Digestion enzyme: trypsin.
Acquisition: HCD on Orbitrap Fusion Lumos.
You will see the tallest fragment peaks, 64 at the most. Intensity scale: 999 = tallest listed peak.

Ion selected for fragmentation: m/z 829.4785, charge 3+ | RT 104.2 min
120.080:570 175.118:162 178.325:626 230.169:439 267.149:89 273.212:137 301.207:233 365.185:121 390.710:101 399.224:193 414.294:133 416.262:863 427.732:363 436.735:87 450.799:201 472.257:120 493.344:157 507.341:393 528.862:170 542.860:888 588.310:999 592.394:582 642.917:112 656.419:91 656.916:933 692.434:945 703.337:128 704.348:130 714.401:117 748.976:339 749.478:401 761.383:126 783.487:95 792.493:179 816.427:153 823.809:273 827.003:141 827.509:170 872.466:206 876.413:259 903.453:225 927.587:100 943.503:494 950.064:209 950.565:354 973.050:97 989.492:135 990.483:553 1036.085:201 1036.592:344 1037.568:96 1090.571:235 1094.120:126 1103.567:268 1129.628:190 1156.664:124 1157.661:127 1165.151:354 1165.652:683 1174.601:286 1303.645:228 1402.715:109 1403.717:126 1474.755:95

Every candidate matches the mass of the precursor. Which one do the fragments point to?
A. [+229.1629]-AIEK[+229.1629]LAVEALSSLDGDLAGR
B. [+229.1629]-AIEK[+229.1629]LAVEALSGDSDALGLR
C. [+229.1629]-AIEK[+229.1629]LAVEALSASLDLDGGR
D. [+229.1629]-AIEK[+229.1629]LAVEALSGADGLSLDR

Choose A, [+229.1629]-AIEK[+229.1629]LAVEALSSLDGDLAGR.

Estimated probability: 0.99
Peak annotations:
| m/z | ion |
|---|---|
| 175.118 | y1+ |
| 230.169 | cleaved tag |
| 273.212 | a1+ |
| 301.207 | b1+ |
| 414.294 | b2+ |
| 416.262 | y4+ |
| 450.799 | b4++ |
| 507.341 | b5++ |
| 542.860 | b6++ |
| 588.310 | y6+ |
| 592.394 | b7++ |
| 656.916 | b8++ |
| 692.434 | b9++ |
| 703.337 | y7+ |
| 748.976 | b10++ |
| 749.478 | b10++ isotope |
| 783.487 | b11-H2O++ |
| 792.493 | b11++ |
| 816.427 | y8+ |
| 823.809 | precursor-NH3+++ |
| 827.003 | b12-H2O++ |
| 827.509 | b12-H2O++ isotope |
| 903.453 | y9+ |
| 950.064 | b14++ |
| 950.565 | b14++ isotope |
| 990.483 | y10+ |
| 1036.085 | b16++ |
| 1036.592 | b16++ isotope |
| 1103.567 | y11+ |
| 1156.664 | b19++ |
| 1174.601 | y12+ |
| 1303.645 | y13+ |
| 1402.715 | y14+ |
| 1403.717 | y14+ isotope |